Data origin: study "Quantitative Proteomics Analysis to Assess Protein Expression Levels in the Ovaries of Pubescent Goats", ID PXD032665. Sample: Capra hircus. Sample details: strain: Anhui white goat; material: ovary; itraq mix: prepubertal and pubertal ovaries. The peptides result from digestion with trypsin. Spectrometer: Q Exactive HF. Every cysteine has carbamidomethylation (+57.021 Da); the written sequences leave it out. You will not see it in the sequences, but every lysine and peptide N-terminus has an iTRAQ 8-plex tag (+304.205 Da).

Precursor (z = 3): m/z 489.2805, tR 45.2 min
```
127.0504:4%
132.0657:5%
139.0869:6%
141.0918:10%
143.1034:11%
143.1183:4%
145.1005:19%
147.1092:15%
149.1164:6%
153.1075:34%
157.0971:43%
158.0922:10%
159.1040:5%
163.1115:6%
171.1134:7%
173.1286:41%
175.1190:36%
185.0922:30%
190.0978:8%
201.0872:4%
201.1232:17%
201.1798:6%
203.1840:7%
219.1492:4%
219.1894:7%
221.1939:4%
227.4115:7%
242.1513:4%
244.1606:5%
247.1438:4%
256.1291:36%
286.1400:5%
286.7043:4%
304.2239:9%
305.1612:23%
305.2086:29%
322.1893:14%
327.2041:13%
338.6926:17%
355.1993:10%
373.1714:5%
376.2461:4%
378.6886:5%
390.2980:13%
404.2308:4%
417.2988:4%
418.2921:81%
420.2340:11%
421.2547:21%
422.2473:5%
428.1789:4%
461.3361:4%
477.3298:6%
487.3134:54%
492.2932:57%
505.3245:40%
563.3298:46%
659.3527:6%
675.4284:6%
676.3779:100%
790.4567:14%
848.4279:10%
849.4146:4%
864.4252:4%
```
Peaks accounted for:
  143.1183 internal LG-CO
  157.0971 internal P[+15.9949]A-CO
  158.0922 y1-NH3
  171.1134 internal LG
  173.1286 internal SL-CO
  175.1190 y1
  185.0922 internal P[+15.9949]A
  201.1232 internal SL
  219.1492 internal VF-CO
  242.1513 internal AAV
  247.1438 internal VF
  256.1291 internal P[+15.9949]AA
  286.1400 internal LGD
  305.1612 y2-NH3
  322.1893 y2
  338.6926 y6++
  355.1993 internal P[+15.9949]AAV
  373.1714 internal SLGD
  390.2980 a1
  404.2308 y3-NH3
  418.2921 b1
  421.2547 y3
  477.3298 a2
  487.3134 b2-H2O
  492.2932 y4
  505.3245 b2
  563.3298 y5
  659.3527 y6-NH3
  675.4284 b4
  676.3779 y6
  790.4567 b5
  848.4279 y8
Suggested sequence: ISLGDP[+15.9949]AAVFR (confidence 90%)
PTMs: oxidation on P6
Chemical formula: C59[13C]7H108N17[15N]O19
Matched intensity: 74%
From protein: Collagen alpha-2(VI) chain (COL6A2, A0A8C2NYL9)
Taxon: Capra hircus